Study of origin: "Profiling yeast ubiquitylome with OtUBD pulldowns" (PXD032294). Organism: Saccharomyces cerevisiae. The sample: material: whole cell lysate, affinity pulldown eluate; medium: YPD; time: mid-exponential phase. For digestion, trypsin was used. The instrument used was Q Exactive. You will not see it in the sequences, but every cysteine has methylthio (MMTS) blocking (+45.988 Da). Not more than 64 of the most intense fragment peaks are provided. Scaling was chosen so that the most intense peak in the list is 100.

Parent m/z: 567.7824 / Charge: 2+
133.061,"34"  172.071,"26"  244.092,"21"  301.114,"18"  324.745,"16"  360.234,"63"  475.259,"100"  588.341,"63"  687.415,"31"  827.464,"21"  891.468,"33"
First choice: DQGM[Oxidation]VIN[Deamidated]GKR
Probability: 0.99
Error: +0.3 ppm
Matched intensity: 77%
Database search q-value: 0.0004
Source protein: Protein transport protein SEC61 (SEC61, P32915)
Order not shown by the fragments: D1-Q2, G8-R10
What each peak is:
360.234	y3
475.259	y4
588.341	y5
687.415	y6
891.468	y8
244.092	b2
301.114	b3